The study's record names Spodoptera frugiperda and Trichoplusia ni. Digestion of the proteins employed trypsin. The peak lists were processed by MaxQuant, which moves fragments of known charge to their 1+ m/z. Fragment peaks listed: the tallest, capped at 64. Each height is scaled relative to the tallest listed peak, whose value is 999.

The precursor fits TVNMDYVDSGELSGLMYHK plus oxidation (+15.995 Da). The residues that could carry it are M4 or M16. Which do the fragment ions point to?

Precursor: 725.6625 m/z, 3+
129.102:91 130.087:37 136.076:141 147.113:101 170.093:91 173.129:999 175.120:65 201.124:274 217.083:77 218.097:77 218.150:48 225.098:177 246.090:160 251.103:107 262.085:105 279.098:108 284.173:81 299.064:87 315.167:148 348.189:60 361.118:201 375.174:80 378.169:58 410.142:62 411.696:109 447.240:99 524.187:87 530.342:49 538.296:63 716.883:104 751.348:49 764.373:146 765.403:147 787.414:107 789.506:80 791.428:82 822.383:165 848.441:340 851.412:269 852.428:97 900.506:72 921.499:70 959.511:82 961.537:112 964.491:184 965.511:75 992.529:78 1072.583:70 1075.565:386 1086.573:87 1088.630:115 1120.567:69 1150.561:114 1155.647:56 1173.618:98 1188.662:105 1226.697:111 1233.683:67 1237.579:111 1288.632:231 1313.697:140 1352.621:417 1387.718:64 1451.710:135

A modification at M16 accounts for y7 at 851.412, y8 at 964.491 and y12 at 1352.621, whereas one at M4 does not. The modification is on M16: TVNMDYVDSGELSGLM(ox)YHK.

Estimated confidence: 0.99
What each peak is: 147.113: y1 | 284.173: y2 | 447.240: y3 | 764.373: y6 | 851.412: y7 | 964.491: y8 | 1150.561: y10 | 1237.579: y11 | 1352.621: y12 | 201.124: b2 | 315.167: b3 | 129.102: y1-18 | 130.087: y1-17 | 787.414: y7-64 | 173.129: a2 | 361.118: int NMD | 378.169: int DYV | 410.142: int MDY | 524.187: int NMDY | 136.076: imm Y